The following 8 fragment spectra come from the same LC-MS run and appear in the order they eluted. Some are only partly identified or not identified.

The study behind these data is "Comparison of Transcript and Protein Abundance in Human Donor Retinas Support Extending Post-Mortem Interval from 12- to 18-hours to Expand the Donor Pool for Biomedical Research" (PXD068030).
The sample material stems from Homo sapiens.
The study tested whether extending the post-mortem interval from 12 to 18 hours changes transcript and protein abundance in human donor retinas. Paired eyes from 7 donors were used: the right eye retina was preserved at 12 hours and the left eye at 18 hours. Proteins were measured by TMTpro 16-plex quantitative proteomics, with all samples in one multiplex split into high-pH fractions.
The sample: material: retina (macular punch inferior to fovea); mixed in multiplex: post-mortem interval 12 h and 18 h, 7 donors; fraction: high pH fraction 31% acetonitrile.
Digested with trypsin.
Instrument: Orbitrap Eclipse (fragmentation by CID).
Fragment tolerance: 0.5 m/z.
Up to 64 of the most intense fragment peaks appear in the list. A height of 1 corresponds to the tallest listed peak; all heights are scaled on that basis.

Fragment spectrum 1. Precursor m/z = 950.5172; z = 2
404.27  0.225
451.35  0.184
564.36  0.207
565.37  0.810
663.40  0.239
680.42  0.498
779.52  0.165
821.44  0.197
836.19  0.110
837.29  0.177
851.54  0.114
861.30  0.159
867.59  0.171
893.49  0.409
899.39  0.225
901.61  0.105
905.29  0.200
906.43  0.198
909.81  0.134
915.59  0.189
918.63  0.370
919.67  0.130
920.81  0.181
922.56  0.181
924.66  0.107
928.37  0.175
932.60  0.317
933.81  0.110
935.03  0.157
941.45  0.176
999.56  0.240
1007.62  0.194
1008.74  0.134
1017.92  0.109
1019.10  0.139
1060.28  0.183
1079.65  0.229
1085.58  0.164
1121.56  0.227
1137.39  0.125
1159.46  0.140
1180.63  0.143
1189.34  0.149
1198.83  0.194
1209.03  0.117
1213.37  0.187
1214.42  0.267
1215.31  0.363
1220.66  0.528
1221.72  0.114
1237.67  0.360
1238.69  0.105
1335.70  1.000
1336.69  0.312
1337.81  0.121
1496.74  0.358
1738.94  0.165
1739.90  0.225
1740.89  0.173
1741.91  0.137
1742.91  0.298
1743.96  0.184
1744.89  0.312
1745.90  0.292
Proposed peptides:
#1 [+304.2071]-VC[+57.0215]VGTWNVN[+0.9840]GGK[+304.2071] | almost certain
Ion assignments: {"404.27": "b1", "451.35": "y1", "564.36": "b2", "565.37": "y3", "663.40": "b3", "680.42": "y4", "779.52": "y5", "821.44": "b5", "893.49": "y6", "941.45": "p-H2O^2+", "1007.62": "b6", "1008.74": "b6 isotope", "1079.65": "y7", "1121.56": "b7", "1180.63": "y8", "1220.66": "b8", "1221.72": "b8 isotope", "1237.67": "y9", "1238.69": "y9 isotope", "1335.70": "b9", "1336.69": "y10", "1337.81": "y10 isotope", "1496.74": "y11"}

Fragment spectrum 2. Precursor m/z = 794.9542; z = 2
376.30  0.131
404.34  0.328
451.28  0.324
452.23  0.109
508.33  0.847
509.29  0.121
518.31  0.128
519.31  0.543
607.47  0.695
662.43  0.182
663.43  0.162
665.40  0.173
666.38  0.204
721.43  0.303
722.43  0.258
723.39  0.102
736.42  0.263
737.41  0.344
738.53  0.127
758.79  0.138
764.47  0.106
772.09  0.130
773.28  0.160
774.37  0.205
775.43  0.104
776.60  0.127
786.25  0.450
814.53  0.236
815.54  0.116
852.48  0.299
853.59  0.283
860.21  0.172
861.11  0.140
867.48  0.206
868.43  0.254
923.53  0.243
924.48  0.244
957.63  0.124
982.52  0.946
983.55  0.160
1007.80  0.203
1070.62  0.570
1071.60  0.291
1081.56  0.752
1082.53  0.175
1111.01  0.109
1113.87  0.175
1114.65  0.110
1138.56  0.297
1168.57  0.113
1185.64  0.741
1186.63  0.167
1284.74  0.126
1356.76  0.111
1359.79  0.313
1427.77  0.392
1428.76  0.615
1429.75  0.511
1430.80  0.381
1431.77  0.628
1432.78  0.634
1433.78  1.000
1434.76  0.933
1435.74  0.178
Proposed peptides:
#1 [+304.2071]-VN[+0.9840]FAMNVGK[+304.2071] | about even
#2 [+304.2071]-VNFAMN[+0.9840]VGK[+304.2071] | about even
Ion assignments for the first candidate: {"376.30": "a1", "404.34": "b1", "451.28": "y1", "452.23": "y1 isotope", "508.33": "y2", "509.29": "y2 isotope", "519.31": "b2", "607.47": "y3", "666.38": "b3", "721.43": "y4", "737.41": "b4", "738.53": "b4 isotope", "786.25": "p-H2O^2+", "852.48": "y5", "868.43": "b5", "923.53": "y6", "982.52": "b6", "983.55": "b6 isotope", "1070.62": "y7", "1071.60": "y7 isotope", "1081.56": "b7", "1082.53": "b7 isotope", "1138.56": "b8", "1168.57": "y8-NH3", "1185.64": "y8", "1186.63": "y8 isotope"}

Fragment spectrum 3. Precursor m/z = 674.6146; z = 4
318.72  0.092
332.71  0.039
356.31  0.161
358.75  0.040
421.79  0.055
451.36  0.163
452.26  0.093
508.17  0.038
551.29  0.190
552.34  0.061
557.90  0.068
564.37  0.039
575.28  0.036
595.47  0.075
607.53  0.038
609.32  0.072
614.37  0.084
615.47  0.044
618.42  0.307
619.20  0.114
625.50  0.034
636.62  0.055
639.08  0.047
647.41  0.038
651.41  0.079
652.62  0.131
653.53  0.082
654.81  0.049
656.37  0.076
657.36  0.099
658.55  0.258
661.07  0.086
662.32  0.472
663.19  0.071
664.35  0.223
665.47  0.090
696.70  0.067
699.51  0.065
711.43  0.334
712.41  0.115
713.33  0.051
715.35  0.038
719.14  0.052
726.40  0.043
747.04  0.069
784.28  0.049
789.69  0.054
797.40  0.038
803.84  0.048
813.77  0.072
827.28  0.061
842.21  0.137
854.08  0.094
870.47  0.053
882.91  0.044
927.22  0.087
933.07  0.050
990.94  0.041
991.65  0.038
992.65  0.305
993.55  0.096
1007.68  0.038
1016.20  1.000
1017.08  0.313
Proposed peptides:
#1 [+304.2071]-M[+15.9949]VIPGGIDVHTHFQMPYK[+304.2071] as its M+1 isotope | almost certain
Ion assignments: {"356.31": "y3^2+", "451.36": "y1", "551.29": "b2", "552.34": "b2 isotope", "614.37": "y2", "615.47": "y2 isotope", "618.42": "b14^3+", "662.32": "b15^3+", "664.35": "b3", "665.47": "b3 isotope", "711.43": "y3", "712.41": "y3 isotope", "747.04": "y9^2+", "854.08": "y11^2+ or b13-H2O^2+", "927.22": "b14^2+", "992.65": "b15^2+", "1016.20": "y15^2+"}

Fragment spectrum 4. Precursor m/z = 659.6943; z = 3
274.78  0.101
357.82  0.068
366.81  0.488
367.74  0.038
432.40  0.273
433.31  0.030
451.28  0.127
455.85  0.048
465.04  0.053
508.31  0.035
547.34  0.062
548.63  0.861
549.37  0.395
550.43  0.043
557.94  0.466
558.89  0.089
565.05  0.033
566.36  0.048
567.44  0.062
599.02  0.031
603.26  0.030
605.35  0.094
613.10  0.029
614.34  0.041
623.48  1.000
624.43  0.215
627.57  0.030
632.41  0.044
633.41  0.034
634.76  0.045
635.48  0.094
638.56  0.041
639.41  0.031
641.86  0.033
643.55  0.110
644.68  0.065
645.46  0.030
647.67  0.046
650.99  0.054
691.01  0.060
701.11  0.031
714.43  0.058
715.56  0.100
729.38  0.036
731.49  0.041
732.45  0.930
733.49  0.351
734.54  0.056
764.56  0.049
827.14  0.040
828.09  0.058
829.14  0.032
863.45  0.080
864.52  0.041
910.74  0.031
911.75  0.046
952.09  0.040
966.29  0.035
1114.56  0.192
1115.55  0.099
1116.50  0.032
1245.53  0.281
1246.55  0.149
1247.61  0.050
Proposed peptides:
#1 [+304.2071]-IM[+15.9949]N[+0.9840]TFSVMPSPK[+304.2071] | highly likely
Ion assignments: {"274.78": "y2^2+", "366.81": "y4^2+", "432.40": "y5^2+", "451.28": "y1", "508.31": "b6^2+", "547.34": "b2-H2O", "548.63": "b7-H2O^2+", "557.94": "b7^2+", "599.02": "y8^2+", "614.34": "b8-H2O^2+", "623.48": "b8^2+", "635.48": "y3", "714.43": "y4-H2O", "715.56": "b10^2+", "732.45": "y4", "733.49": "y4 isotope", "863.45": "y5", "864.52": "y5 isotope", "1114.56": "b7", "1115.55": "b7 isotope", "1245.53": "b8", "1246.55": "b8 isotope"}

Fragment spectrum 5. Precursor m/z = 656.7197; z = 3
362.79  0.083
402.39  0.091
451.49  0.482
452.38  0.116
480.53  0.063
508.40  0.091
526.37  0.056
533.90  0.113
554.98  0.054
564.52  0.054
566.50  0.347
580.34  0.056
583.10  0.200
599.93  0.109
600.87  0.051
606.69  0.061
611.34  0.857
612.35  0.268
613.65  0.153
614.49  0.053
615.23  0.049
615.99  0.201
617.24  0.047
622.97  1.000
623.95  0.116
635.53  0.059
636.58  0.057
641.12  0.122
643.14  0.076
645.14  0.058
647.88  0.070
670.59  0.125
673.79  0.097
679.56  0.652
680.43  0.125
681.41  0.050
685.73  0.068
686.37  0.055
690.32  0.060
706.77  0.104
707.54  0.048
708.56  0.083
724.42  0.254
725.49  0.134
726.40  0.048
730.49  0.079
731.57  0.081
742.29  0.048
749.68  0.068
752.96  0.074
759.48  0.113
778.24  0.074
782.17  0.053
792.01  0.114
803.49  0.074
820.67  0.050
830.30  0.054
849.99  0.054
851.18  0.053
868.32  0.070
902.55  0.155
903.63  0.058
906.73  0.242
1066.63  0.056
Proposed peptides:
#1 [+304.2071]-SANILVGN[+0.9840]GLIC[+57.0215]K[+304.2071] | highly likely
Ion assignments: {"362.79": "y3^2+", "402.39": "b5^2+", "451.49": "y1", "452.38": "y1 isotope", "533.90": "y7^2+", "566.50": "b9^2+", "611.34": "y2", "612.35": "y2 isotope", "622.97": "b10^2+", "670.59": "b11-H2O^2+", "679.56": "b11^2+", "690.32": "b4", "724.42": "y3", "725.49": "y3 isotope", "759.48": "b12^2+", "803.49": "b5", "902.55": "b6", "903.63": "b6 isotope", "1066.63": "y7"}

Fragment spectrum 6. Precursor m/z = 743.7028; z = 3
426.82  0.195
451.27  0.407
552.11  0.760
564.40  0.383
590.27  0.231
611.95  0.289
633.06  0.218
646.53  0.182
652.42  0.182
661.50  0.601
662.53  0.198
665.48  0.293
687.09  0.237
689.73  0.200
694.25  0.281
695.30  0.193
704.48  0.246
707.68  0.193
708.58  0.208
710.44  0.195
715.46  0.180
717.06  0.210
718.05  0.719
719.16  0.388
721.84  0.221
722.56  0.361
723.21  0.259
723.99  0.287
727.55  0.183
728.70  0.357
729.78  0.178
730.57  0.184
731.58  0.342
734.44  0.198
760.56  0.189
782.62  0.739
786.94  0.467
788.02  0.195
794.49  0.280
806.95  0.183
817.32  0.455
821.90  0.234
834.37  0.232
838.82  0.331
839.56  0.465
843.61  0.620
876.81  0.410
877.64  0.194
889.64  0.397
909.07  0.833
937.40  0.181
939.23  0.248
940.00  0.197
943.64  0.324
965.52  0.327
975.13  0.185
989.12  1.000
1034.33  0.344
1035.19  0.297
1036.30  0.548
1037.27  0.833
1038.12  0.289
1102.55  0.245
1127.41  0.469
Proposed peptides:
#1 [+304.2071]-FLEGTLHPC[+57.0215]NVLMC[+57.0215]PH | almost certain
Ion assignments: {"552.11": "b7^2+", "564.40": "y9^2+", "633.06": "y10^2+", "689.73": "y11^2+", "694.25": "b3", "786.94": "b11^2+", "834.37": "b5-H2O or b12-H2O^2+", "843.61": "b12^2+", "889.64": "y15^2+", "909.07": "b13^2+", "965.52": "b6", "989.12": "b14^2+", "1102.55": "b7", "1127.41": "y9"}

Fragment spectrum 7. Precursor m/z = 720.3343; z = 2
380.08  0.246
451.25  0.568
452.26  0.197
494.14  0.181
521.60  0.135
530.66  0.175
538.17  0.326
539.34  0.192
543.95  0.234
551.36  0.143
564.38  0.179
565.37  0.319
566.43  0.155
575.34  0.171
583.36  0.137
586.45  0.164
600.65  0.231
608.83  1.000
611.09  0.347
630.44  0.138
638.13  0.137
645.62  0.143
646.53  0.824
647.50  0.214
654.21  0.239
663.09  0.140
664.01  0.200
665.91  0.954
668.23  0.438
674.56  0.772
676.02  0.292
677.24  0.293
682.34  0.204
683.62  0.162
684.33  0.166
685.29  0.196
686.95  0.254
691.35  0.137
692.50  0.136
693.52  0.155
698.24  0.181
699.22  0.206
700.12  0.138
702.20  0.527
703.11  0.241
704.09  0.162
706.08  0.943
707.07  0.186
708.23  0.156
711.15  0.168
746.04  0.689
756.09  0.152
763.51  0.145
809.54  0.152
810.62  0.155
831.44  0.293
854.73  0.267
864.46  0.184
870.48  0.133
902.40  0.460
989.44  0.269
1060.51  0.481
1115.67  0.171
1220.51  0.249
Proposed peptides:
#1 [+304.2071]-FMTFASAC[+57.0215]SN | almost certain
Ion assignments: {"380.08": "y3", "451.25": "y4", "452.26": "b1", "538.17": "y5", "565.37": "b2-H2O", "566.43": "b2-H2O isotope", "583.36": "b2", "684.33": "b3", "711.15": "p-H2O^2+", "831.44": "b4", "902.40": "b5", "989.44": "b6", "1060.51": "b7", "1220.51": "b8"}

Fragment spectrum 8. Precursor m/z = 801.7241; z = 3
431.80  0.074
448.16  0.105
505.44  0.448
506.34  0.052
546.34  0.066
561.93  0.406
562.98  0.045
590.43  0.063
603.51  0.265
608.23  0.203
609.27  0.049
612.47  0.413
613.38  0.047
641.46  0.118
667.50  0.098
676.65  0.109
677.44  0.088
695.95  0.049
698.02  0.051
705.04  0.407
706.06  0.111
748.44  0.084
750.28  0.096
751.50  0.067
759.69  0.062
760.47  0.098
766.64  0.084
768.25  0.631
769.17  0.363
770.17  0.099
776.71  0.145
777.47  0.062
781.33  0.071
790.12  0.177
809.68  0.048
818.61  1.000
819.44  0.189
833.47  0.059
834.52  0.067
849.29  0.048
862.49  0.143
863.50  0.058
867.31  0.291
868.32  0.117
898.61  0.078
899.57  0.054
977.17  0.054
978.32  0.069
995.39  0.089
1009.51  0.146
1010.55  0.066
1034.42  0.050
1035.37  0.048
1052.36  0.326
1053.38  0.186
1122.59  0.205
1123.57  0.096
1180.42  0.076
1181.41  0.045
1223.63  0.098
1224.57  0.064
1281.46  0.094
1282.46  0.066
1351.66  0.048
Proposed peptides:
#1 [+304.2071]-GALMANFLTQGQVC[+57.0215]C[+57.0215]N[+0.9840]GTR | highly likely
Ion assignments: {"448.16": "y4", "505.44": "b7^2+", "546.34": "b3", "561.93": "b8^2+", "603.51": "b9-H2O^2+", "608.23": "y5", "609.27": "y5 isotope", "612.47": "b9^2+", "641.46": "y11^2+", "667.50": "b10-H2O^2+", "676.65": "b10^2+", "695.95": "b11-H2O^2+", "698.02": "y12^2+", "705.04": "b11^2+", "748.44": "b5", "750.28": "y6-H2O", "768.25": "y6", "769.17": "y6 isotope", "818.61": "b13^2+", "849.29": "y7-H2O", "862.49": "b6", "863.50": "b6 isotope", "867.31": "y7", "868.32": "y7 isotope", "898.61": "b14^2+", "995.39": "y8", "1009.51": "b7", "1010.55": "b7 isotope", "1034.42": "y9-H2O", "1052.36": "y9", "1053.38": "y9 isotope", "1122.59": "b8", "1123.57": "b8 isotope", "1180.42": "y10", "1181.41": "y10 isotope", "1223.63": "b9", "1224.57": "b9 isotope", "1281.46": "y11", "1282.46": "y11 isotope", "1351.66": "b10"}